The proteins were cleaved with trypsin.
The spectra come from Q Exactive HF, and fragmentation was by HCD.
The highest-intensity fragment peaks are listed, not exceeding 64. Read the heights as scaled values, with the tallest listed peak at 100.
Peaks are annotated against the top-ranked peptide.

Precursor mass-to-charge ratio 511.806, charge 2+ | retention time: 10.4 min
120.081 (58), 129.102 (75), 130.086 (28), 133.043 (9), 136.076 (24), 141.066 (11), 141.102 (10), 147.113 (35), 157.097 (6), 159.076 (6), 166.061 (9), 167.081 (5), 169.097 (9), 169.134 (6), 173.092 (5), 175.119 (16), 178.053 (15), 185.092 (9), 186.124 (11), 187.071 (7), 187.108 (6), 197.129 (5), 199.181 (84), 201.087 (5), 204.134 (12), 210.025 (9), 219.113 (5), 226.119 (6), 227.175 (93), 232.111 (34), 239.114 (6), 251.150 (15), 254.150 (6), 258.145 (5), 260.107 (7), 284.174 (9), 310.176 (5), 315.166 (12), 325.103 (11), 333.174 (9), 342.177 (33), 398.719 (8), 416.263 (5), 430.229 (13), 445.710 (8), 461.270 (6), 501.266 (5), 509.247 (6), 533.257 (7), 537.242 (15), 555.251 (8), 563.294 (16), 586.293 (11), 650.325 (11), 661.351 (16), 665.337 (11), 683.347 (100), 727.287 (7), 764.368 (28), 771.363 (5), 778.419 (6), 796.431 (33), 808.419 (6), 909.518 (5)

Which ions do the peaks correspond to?
147.113 -> y1 +K, 284.174 -> y2 +H, 586.293 -> y5 +SNT, 683.347 -> y6 +P, 342.177 -> y6(2+), 796.431 -> y7 +L, 398.719 -> y7(2+), 909.518 -> y8 +L, 227.175 -> b2 +IL, 129.102 -> y1-H2O, 130.086 -> y1-NH3, 665.337 -> y6-H2O, 333.174 -> y6-H2O(2+), 778.419 -> y7-H2O, 199.181 -> a2, 157.097 -> int PS-CO, 167.081 -> int PS-H2O, 185.092 -> int PS, 239.114 -> int TH, 537.242 -> int PSNTH

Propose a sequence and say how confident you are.
ILLPSNTHK
Estimated probability: 99%
Next best: -

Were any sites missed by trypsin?
No site was missed.

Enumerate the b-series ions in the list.
b2.

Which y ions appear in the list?
y1, y2, y5, y6, y7 and y8.